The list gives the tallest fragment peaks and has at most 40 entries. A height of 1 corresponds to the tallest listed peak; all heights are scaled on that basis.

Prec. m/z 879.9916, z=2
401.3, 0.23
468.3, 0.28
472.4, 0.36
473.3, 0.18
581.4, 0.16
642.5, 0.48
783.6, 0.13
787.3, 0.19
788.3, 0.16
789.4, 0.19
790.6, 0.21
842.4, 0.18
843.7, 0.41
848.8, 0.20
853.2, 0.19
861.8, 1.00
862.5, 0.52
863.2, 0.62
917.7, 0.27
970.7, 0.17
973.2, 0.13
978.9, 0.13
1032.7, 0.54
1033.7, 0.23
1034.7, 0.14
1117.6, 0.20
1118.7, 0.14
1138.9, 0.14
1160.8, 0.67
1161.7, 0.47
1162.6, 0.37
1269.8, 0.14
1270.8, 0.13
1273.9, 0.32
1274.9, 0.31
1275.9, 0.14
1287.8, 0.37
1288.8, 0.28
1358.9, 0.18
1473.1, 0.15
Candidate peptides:
1. SVADLLQDQFGLALIR - 0.99
Molecular formula: C79H131N21O24
Mass error: +0.6 ppm
Intensity explained: 57%
Precursor neutral mass: 1757.969 Da
Assigned peaks:
y3: 401.3
b5-H2O: 468.3
y4: 472.4
b6-H2O: 581.4
y6: 642.5
y14++: 787.3
y7: 789.4
b8: 842.4
y8: 917.7
b9: 970.7
y9: 1032.7
y9 13C: 1033.7
b10: 1117.6
b10 13C: 1118.7
y10: 1160.8
y10 13C: 1161.7
b12-H2O: 1269.8
b12-H2O 13C: 1270.8
y11: 1273.9
y11 13C: 1274.9
b12: 1287.8
b12 13C: 1288.8
b13: 1358.9

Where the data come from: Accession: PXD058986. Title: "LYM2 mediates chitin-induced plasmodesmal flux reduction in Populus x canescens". Origin (species): Populus tremula x Populus alba. Conditions of this sample: strain: INRA 717-1B4; material: leaf; extract: chitin bead affinity pull-down, SDS-PAGE gel slice in-gel tryptic digest. The enzyme used for digestion was trypsin. MS/MS acquired on LTQ Orbitrap Velos. Low-resolution MS/MS; allow 0.5 m/z on fragment masses.